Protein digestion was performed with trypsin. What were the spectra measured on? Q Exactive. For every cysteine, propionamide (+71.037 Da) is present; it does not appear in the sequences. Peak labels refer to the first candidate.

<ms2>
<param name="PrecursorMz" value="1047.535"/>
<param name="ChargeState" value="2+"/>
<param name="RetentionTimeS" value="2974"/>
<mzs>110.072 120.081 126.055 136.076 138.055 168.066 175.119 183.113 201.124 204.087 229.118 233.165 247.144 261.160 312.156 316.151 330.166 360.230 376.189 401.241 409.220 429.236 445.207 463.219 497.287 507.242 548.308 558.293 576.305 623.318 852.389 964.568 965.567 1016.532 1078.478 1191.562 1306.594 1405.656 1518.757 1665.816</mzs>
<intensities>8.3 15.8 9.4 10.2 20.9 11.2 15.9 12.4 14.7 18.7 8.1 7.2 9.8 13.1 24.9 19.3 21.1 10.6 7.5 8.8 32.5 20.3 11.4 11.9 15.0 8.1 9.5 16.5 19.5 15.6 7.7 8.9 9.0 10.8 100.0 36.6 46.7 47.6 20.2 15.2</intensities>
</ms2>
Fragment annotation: 120.081: immonium F, 136.076: immonium Y, 175.119: y1, 183.113: b2-H2O, 201.124: b2, 229.118: internal EV, 233.165: internal FI-CO, 247.144: internal VF, 261.160: internal FI, 312.156: b3-H2O, 316.151: internal SEV, 330.166: b3, 360.230: internal VFI, 376.189: internal EVF, 401.241: a4, 409.220: y3, 429.236: b4, 463.219: internal SEVF, 548.308: a5, 558.293: b5-H2O, 576.305: b5, 623.318: y5, 852.389: y7, 1078.478: y9, 1191.562: y10, 1306.594: y11, 1405.656: y12, 1518.757: y13, 1665.816: y14
ID: LSEVFIVDLPENDVDYAR - 0.90
Modifications: none
Chemical formula: C94H144N22O32
Calculated monoisotopic mass: 2093.0317 Da
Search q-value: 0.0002
Residues the ladder does not order: L1-S2, P10-E11, N12-D13, V14-D15, Y16-A17